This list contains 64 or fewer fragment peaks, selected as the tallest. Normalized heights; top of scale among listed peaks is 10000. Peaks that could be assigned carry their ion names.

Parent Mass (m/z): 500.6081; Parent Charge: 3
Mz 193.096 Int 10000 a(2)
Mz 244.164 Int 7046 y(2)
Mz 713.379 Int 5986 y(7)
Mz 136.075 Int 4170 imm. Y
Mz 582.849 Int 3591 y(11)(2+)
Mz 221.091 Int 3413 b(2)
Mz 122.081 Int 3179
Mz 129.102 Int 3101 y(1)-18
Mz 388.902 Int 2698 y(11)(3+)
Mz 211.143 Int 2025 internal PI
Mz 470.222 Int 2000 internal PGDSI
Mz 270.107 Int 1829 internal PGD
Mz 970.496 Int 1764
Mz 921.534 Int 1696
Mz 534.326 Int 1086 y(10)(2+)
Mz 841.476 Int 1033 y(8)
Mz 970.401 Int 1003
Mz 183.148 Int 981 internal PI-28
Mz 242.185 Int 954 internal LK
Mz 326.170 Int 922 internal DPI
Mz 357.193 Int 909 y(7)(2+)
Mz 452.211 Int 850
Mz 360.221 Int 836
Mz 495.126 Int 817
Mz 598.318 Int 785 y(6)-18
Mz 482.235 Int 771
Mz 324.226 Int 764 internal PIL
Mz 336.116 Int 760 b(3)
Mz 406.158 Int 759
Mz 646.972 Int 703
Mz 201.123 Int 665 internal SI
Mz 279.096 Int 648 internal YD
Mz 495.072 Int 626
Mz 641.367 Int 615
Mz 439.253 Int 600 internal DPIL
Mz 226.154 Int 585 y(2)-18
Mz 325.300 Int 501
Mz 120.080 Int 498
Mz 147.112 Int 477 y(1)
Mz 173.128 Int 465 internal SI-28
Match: GYDPILKPGDSIPK (high)
Mods: none
Chemical formula: C69H110N16O21
Calculated monoisotopic mass: 1498.8031 Da
Error: -0.4 ppm
Matched intensity: 80%
Cleavages seen: 7 of 13
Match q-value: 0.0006
Protein: RNase L inhibitor (SS50377_10758, V6LXL1)
Species: Spironucleus salmonicida
Neutral mass: 1498.802 Da
Order taken from the database: G1-Y2, P8-I12

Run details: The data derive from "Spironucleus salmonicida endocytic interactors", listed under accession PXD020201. Derived from Spironucleus salmonicida. Experimental condition: extract: native anti-HA co-immunoprecipitation eluate. Proteins were subjected to digestion with trypsin. Spectrometer: Orbitrap Fusion Lumos.